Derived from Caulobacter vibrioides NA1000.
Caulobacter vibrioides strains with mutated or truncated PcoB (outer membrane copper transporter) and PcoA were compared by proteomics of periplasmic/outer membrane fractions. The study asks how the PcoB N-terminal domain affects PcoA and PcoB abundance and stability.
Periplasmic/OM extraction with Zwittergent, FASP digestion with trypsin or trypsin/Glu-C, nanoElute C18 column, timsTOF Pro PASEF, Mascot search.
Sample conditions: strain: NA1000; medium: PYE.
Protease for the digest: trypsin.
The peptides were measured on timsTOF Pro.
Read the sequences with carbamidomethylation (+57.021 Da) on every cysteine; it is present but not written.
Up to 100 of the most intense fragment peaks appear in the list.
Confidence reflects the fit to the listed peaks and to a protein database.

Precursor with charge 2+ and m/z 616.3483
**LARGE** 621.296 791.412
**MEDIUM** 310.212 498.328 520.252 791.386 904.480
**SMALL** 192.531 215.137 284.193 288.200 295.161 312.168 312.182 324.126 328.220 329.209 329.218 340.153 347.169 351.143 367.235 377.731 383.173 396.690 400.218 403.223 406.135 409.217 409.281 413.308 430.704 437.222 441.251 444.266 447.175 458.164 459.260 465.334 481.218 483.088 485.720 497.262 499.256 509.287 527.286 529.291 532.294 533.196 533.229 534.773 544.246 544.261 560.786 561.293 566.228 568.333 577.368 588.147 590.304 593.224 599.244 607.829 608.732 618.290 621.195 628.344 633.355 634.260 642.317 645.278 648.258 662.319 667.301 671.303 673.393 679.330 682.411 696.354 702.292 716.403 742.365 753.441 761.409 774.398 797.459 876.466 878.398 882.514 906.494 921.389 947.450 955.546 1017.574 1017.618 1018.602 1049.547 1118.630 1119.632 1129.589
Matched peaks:
ion	m/z
y4	409.22
y6 +PD	621.30
y8 +GL	791.41
y9 +L	904.48
y10 +L	1017.57
y10++	509.29
y11 +T	1118.63
b2 +IT	215.14
b3 +L	328.22
b5 +LG	498.33
b3-H2O	310.21
precursor-NH3++	607.83
int(LLG)	284.19
y11 isotope	1119.63
Sequences that fit:
1. ITLLGLPDHPGV	0.90
Chemical formula: C57H94N14O16
Calculated monoisotopic mass: 1230.6972 Da
Precursor error: -12.3 ppm
Bonds covered: 7 of 11
From protein: Aspartokinase (CCNA_00886, A0A0H3C6R1)
Measured neutral mass: 1230.682 Da
Termini: one end was not made by the enzyme
Order taken from the database: P7-D8, H9-V12